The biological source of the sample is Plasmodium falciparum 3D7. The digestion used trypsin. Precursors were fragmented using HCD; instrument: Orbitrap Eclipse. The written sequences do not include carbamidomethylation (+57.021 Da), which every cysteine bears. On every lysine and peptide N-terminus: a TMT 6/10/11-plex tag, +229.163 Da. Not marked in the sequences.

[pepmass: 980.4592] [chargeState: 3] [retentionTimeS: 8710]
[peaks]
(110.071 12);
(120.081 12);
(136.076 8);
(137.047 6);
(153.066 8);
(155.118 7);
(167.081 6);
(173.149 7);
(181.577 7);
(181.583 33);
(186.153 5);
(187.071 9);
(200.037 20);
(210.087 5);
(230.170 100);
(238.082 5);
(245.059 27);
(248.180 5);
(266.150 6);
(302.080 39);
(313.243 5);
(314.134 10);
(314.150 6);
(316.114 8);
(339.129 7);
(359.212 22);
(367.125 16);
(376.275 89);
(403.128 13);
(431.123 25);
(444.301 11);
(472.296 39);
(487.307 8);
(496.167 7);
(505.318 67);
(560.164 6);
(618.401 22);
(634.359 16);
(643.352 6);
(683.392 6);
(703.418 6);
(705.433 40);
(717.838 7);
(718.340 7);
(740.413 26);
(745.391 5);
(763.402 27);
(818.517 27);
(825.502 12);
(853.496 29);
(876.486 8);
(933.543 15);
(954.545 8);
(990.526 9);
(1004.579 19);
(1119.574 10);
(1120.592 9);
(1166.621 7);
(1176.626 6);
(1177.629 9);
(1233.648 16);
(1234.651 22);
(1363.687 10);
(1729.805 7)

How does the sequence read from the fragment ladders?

Since the precursor at m/z 980.4592 has charge 3+, its neutral mass is 2938.356 Da.

y ladder from the C-terminus, baseline water + proton = 19.018:
y1 376.275: +357.257 = K(+229.16)
y2 505.318: +129.043 = E
y3 634.359: +129.041 = E
y4 763.402: +129.043 = E
y5 876.486: +113.084 = L/I
y6 990.526: +114.040 = N
y7 1119.574: +129.048 = E
End of the y ladder to MH+: 1819.79 = a gap, not read here

b ions: N-terminus first, starting mass one proton (1.007):
b1 359.212: +358.205 = E with the terminal +229.16
b2 472.296: +113.084 = L/I
b4 683.392: +211.096 = a mass that would fit N + P
b5 740.413: +57.021 = G
b6 853.496: +113.083 = L/I
b7 954.545: +101.049 = T

b 954.545 plus y 1119.574 differs from the neutral mass plus two protons by 866.25 = a gap, not read here

Combined: EL[211.096 Da]GLT[866.25 Da]ENLEEEK. These steps give only the mass of each gap. Leu and Ile weigh the same, so both are written L.

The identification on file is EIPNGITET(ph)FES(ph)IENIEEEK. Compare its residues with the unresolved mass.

PN weighs 211.096, for the gap of 211.096.
ET(ph)FES(ph)I weighs 866.250, for the gap of 866.25.
Its calculated mass is 2938.354 Da, and the precursor gives 2938.356.

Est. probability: 0.95
Fragment ions: 120.081 immonium F, 230.170 intact tag, 359.212 b1, 376.275 y1, 444.301 a2, 472.296 b2, 487.307 y2-H2O, 505.318 y2, 634.359 y3, 683.392 b4, 740.413 b5, 745.391 y4-H2O, 763.402 y4, 825.502 a6, 853.496 b6, 876.486 y5, 954.545 b7, 990.526 y6, 1119.574 y7, 1166.621 b9-H3PO4